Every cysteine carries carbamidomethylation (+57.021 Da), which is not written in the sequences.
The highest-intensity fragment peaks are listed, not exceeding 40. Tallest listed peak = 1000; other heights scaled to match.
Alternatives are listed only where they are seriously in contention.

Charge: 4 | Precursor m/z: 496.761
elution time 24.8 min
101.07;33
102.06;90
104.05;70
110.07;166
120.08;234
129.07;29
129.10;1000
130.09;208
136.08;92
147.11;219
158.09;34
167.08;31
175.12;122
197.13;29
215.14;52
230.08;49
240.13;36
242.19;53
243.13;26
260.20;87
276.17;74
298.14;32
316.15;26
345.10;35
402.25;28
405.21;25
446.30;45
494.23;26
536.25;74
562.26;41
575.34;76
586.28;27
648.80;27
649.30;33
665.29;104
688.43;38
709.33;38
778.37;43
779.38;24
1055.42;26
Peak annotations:
147.11,y1
260.20,y2
446.30,y4
575.34,y5
688.43,y6
242.19,b2
586.28,b5
648.80,b11++
129.10,y1-H2O
130.09,y1-NH3
215.14,y4-NH3++
298.14,int. ESV-H2O
316.15,int. ESV
345.10,int. NDD
494.23,int. NHIE
102.06,E immonium
104.05,M immonium
110.07,H immonium
649.30,b11++ isotope
Possible sequences:
1. LKNDDMEKANHIESVIK | good
Intensity explained: 66% | Backbone bonds with an ion: 7 of 16 | Protein: Beta/gamma crystallin domain-containing protein 1 (CRYBG1, Q9Y4K1) | Protein's organism: Homo sapiens | Precursor neutral mass: 1983.015 Da | Residues the ladder does not order: L1-K2, N3-D5, M6-H11, S14-V15

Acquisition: Material from Homo sapiens was analysed. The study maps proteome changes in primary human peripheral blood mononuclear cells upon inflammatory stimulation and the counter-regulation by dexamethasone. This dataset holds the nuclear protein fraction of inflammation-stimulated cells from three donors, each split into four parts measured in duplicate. Digestion was done with trypsin. Fragmentation mode: HCD.